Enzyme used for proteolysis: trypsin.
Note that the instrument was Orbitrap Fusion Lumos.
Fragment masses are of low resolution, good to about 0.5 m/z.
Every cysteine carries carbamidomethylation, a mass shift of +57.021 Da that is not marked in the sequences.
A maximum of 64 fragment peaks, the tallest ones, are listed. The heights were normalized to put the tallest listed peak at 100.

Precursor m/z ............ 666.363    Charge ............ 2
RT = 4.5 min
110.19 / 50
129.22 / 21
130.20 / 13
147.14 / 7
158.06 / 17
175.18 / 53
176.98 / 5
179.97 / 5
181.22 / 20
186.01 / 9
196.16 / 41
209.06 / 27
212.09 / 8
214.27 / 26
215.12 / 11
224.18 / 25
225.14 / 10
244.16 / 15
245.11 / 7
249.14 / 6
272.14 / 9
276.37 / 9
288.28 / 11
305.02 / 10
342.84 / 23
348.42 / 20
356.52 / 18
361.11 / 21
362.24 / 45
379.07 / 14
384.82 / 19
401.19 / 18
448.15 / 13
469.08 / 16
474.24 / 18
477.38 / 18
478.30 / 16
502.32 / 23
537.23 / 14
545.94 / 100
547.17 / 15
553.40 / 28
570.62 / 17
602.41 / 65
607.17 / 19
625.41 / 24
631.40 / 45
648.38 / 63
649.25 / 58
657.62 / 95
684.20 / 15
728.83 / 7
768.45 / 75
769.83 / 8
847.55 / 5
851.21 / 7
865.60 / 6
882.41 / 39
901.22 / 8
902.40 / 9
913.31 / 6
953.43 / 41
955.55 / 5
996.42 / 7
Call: QIHANHETLLR
Estimated confidence: 0.99
Bond coverage: 10 of 10; Neutral mass: 1330.711 Da
Matched peaks:
* 110.19 = Imm-H
* 158.06 = y1-NH3
* 175.18 = y1
* 214.27 = a2
* 224.18 = b2-H2O
* 288.28 = y2
* 361.11 = b3-H2O
* 362.24 = b3-NH3
* 379.07 = b3
* 384.82 = y6++
* 401.19 = y3
* 477.38 = y8++
* 502.32 = y4
* 545.94 = y9++
* 602.41 = y10++
* 631.40 = y5
* 657.62 = prec-H2O++
* 768.45 = y6
* 865.60 = y7-NH3
* 882.41 = y7
* 913.31 = b8-H2O
* 953.43 = y8